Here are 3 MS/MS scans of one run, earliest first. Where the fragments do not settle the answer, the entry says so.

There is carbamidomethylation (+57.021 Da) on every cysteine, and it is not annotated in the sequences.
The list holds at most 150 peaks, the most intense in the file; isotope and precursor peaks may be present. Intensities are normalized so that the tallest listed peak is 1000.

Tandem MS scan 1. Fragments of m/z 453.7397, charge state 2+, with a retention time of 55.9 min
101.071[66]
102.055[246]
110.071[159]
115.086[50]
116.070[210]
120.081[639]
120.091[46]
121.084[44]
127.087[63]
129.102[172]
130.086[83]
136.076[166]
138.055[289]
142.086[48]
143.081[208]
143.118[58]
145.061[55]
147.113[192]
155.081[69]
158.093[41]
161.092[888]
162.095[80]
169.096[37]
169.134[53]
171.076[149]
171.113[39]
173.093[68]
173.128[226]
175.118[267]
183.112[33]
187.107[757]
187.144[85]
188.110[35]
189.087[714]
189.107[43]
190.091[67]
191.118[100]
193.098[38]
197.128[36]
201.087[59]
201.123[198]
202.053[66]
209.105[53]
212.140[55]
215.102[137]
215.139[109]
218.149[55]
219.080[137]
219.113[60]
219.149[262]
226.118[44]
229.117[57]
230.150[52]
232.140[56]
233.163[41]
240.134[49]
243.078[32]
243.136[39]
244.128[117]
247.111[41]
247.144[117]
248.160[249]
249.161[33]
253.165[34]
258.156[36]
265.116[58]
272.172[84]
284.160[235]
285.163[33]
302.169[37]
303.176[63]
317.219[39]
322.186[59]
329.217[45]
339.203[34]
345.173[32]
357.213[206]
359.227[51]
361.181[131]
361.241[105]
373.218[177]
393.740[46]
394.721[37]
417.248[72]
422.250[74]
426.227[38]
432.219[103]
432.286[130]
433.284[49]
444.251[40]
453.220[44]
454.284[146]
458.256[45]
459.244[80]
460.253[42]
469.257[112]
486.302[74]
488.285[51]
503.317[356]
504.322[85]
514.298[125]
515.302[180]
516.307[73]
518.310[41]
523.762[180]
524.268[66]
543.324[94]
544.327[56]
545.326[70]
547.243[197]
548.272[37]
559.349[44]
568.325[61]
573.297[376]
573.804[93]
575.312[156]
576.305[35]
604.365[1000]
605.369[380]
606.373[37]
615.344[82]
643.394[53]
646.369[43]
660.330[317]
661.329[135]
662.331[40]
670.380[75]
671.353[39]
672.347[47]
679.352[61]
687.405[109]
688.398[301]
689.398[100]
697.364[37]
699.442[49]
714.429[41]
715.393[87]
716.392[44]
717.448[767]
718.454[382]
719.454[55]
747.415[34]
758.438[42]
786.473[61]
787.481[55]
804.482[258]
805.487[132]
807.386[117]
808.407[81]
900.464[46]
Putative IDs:
  VFIDEGAR (good, 90%)
  AM(+15.99)LSALER (speculative, 5%)
Matched intensity: 13%
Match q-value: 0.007
Measured neutral mass: 905.465 Da
Stretches of unproven order: V1-F2, G6-A7
Labelled peaks (first sequence):
120.081: imm(F)
660.330: y_6
175.118: y_1
219.149: a_2
102.055: imm(E)
547.243: y_5
661.329: y_6+i
247.144: b_2
432.219: y_4
303.176: y_3
121.084: imm(F)+i
158.093: y_1-17
662.331: y_6+2i
285.163: y_3-18
Likely co-fragmented peptide: TSLTAAITK (2+), giving y_1 147.113, b_2 189.087, y_2 248.160, b_3 302.169, y_3 361.241, y_5 503.317, y_6 604.365, y_7 717.448, y_8 804.482

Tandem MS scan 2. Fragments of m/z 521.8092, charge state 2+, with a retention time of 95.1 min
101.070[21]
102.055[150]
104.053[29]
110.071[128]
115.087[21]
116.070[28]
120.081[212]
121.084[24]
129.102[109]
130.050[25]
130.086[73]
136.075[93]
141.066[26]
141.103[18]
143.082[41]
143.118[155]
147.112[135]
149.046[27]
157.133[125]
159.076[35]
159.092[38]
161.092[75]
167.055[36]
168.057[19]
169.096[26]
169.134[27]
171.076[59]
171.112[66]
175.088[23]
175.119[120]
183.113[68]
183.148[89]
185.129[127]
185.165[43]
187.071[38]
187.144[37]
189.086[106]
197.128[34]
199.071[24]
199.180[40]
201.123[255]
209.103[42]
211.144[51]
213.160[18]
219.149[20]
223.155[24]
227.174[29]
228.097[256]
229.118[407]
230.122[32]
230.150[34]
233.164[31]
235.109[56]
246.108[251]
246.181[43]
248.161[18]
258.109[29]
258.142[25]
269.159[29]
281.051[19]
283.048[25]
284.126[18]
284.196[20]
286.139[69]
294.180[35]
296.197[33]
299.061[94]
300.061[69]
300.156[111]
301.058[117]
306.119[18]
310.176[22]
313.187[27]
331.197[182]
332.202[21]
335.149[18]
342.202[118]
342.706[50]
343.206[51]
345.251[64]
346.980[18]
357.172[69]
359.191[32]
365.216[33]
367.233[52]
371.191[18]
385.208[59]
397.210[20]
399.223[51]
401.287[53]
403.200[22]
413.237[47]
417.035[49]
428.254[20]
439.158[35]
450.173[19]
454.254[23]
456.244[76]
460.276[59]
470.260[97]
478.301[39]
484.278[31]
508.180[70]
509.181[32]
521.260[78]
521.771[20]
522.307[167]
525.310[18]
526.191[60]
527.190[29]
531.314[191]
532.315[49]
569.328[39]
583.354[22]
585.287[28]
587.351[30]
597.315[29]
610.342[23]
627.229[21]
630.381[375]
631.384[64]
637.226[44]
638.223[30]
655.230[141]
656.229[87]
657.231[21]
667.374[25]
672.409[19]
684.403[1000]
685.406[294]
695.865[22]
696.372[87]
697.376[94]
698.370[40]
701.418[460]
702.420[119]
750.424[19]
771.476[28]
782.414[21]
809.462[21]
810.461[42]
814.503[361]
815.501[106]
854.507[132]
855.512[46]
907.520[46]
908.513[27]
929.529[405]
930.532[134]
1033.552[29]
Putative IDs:
  IVEAVAEIAK (fair, 80%)
  something unlisted (speculative, 20%)
Measured neutral mass: 1041.604 Da
Labelled peaks:
701.418: y_7
929.529: y_9
630.381: y_6
201.123: y_2-17
531.314: y_5
102.055: imm(E)
147.112: y_1
930.532: y_9+i
702.420: y_7+i
342.202: b_3
300.156: VEA internal
129.102: y_1-18
130.086: y_1-17
631.384: y_6+i
385.208: AEIA internal
460.276: y_4
343.206: b_3+i
399.223: VEAV internal
532.315: y_5+i
413.237: b_4
185.165: a_2
371.191: EAVA internal
213.160: b_2
Likely co-fragmented peptide: HADDSEPLSMLAFK (3+), giving b_2 209.103, y_2 294.180, y_3 365.216, b_4 439.158, y_4 478.301, b_5 526.191, b_6 655.230, y_6 696.372, y_7 809.462

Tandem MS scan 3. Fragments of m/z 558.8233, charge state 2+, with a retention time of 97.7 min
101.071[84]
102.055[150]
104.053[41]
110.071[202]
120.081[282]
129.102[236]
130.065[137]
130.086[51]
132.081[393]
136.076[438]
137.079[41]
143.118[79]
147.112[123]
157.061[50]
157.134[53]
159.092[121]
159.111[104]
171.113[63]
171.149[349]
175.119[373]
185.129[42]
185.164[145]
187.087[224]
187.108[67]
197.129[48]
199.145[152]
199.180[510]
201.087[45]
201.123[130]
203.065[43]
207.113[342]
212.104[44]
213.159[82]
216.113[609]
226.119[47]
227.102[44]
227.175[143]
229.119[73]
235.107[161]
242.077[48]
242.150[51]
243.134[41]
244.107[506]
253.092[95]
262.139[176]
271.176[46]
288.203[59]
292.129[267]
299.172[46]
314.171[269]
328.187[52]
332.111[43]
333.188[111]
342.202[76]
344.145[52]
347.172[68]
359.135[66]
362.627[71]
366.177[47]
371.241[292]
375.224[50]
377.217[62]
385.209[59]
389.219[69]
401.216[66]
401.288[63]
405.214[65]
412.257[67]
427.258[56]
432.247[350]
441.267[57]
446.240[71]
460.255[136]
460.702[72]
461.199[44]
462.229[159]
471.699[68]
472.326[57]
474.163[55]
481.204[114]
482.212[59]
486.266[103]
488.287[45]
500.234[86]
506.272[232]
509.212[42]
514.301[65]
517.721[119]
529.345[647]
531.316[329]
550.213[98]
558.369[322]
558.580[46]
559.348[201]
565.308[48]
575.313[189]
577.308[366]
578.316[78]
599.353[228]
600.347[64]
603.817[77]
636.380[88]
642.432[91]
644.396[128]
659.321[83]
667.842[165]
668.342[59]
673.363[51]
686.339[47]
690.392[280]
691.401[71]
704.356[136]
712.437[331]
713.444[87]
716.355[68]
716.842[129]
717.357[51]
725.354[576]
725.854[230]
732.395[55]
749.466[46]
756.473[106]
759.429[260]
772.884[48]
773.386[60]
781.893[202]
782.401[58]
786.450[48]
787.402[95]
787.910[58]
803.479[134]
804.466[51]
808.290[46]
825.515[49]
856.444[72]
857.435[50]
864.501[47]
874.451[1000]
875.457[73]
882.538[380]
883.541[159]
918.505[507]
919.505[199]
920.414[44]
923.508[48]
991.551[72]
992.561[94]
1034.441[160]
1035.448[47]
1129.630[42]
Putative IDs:
  AYGLLLDPVR (good, 95%)
Matched intensity: 16%
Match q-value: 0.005
Measured neutral mass: 1115.632 Da
Stretches of unproven order: A1-Y2, P8-V9
Labelled peaks:
136.076: imm(Y)
882.538: y_8
175.119: y_1
207.113: a_2
712.437: y_6
371.241: y_3
292.129: b_3
599.353: y_5
235.107: b_2
883.541: y_8+i
486.266: y_4
713.444: y_6+i
405.214: b_4
514.301: y_9-18(2+)
377.217: a_4
825.515: y_7
137.079: imm(Y)+i
Likely co-fragmented peptide: GWDDIVGIDK (2+), giving y_1 147.112, b_2 244.107, y_2 262.139, b_3 359.135, y_3 375.224, y_4 432.247, b_4 474.163, y_5 531.316, y_6 644.396, y_7 759.429, y_8 874.451

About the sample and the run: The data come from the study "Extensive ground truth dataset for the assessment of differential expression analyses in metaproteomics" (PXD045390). The digest was prepared with trypsin. How were the spectra acquired? On Orbitrap Exploris 480, using HCD.